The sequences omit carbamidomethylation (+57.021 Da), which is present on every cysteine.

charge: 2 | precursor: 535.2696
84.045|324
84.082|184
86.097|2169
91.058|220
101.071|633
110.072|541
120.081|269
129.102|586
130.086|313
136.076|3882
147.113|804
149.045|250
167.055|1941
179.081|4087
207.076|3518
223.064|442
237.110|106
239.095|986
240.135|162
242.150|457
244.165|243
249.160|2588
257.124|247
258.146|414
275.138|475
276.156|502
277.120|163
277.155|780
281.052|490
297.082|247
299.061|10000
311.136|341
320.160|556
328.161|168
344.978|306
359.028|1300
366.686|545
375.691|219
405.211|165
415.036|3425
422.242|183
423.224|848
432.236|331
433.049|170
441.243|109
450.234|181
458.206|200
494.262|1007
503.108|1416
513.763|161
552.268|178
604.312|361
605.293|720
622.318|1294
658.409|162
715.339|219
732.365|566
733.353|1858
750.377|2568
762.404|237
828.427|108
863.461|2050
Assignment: [+43.0058]-YLQQAFEK
Confidence in the match: almost certain, 99%
Formula: C49H72N12O15 | Monoisotopic mass: 1068.5240 Da | Precursor error: +0.6 ppm | Cleavages seen: 7 of 7 | Observed mass: 1068.525 Da | Stretches of unproven order: none
Fragment ions:
84.045 imm(E-H2O)
84.082 imm(K-NH3)
86.097 imm(L/I)
101.071 imm(Q)
120.081 imm(F)
129.102 y1-H2O
130.086 y1-NH3
136.076 imm(Y)
147.113 y1
179.081 a1
207.076 b1
242.150 LQ internal
257.124 QQ internal
258.146 y2-H2O
276.156 y2
277.120 FE internal
320.160 b2
328.161 QQA internal
366.686 y6-H2O 2+
375.691 y6 2+
405.211 y3-H2O
423.224 y3
432.236 y7 2+
441.243 LQQA internal
494.262 y4
604.312 y5-H2O
605.293 y5-NH3
622.318 y5
732.365 y6-H2O
733.353 y6-NH3
750.377 y6
863.461 y7

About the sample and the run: Species: Homo sapiens. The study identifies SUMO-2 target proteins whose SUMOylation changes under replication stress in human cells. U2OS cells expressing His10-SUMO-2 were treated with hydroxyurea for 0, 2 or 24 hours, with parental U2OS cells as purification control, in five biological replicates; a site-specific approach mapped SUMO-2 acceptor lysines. Protease used: trypsin. Precursor fragmentation: HCD.